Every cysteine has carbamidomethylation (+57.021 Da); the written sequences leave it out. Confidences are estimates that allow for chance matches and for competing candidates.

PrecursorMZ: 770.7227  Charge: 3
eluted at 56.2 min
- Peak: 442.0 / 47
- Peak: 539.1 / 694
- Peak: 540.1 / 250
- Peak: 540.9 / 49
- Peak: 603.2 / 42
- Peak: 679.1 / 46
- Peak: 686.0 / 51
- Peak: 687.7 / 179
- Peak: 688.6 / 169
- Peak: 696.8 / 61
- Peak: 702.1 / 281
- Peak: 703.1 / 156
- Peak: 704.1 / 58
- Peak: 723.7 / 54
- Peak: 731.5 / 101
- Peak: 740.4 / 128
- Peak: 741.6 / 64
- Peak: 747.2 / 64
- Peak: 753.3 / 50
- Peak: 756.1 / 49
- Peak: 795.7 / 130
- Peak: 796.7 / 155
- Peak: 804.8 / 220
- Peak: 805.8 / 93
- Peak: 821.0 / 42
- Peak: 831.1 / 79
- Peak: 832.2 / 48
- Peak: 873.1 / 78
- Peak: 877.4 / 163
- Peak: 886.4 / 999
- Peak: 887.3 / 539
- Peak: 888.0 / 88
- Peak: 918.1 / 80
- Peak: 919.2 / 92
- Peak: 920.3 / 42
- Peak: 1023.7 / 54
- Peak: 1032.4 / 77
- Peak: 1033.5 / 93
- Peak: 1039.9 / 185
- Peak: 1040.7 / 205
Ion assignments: 442.0: y4 | 539.1: y5 +P | 702.1: y6 +Y | 831.1: y7 +E | 918.1: y8 +S | 747.2: y13++ | 821.0: y14++ +M(+15.99) | 1032.4: y18++ | 696.8: b12++ | 740.4: b13++ +S | 804.8: b14++ +E | 886.4: b15++ +Y | 1039.9: b18++ +PPL | 687.7: b12-H2O++ | 795.7: b14-H2O++ | 877.4: b15-H2O++ | 540.1: y5 13C | 703.1: y6 13C | 832.2: y7 13C
Putative peptide: M(+15.99)VPTKPM(+15.99)VVETFSEYPPLGR [90%]
Modified residues: oxidation on M1 and oxidation on M7 | Formula: C104H164N24O31S2 | Mass error: +1.2 ppm | Matched intensity: 64% | Order not fixed by the main ion series: M1-V2, P3-P6, V8-F12, P17-L18, G19-R20

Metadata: Peptides were generated by digestion with trypsin. These are CID spectra. Fragments were measured at unit resolution, so match them within 0.5 m/z.